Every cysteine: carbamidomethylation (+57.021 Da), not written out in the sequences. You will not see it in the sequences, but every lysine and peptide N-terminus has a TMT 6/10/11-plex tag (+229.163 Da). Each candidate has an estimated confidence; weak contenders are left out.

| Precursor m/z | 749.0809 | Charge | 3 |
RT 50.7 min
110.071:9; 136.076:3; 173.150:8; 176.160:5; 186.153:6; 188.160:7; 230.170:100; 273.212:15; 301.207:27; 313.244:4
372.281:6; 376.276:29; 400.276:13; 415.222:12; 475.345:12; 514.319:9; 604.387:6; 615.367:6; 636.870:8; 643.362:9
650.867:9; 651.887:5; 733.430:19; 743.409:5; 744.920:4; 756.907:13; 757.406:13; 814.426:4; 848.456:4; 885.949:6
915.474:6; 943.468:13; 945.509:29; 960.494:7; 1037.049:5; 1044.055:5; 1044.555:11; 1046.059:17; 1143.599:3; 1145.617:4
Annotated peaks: 376.276 y1 +K, 475.345 y2 +V, 604.387 y3 +E, 733.430 y4 +E, 848.456 y5 +D, 945.509 y6 +P, 651.887 y7^2 +K, 744.920 y9^2 +GE, 301.207 b1 +A, 400.276 b2 +V, 514.319 b3 +N, 643.362 b4 +E, 757.406 b5 +N, 814.426 b6 +G, 943.468 b7 +E, 650.867 b8^2 +K, 756.907 b10^2 +PD, 885.949 b12^2 +EE, 273.212 a1, 372.281 a2, 615.367 a4, 915.474 a7, 743.409 precursor-NH3^3, 230.170 cleaved tag
Ranking:
1. AVNENGEKPDEEVK | 0.99
Modifications: only the fixed ones
Monoisotopic mass: 2244.2206 Da
Cleavages seen: 13 of 13
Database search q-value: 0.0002
Protein: DNA/RNA-binding protein ALBA4 (ALBA4, A0A5K1K8Y8)
Residues: 185-198
Organism: Plasmodium falciparum
Observed mass: 2244.221 Da
Order taken from the database: none

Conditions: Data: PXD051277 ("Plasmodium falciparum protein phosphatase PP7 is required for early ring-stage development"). Sampled organism(s): Plasmodium falciparum 3D7. Sample conditions: strain: 3D7 DiCre PP7-HA:loxP; material: schizonts (saponin-lysed parasite pellet); medium: RPMI 1640 with Albumax II in human erythrocytes; extract: SMOAC phosphopeptide enrichment, basic reversed-phase fractionation; tmt channels: vehicle (DMSO) vs rapamycin-induced PP7 disruption, 5 each; fraction: fraction 4. Enzyme used for proteolysis: trypsin. Fragmentation: HCD; instrument: Orbitrap Eclipse.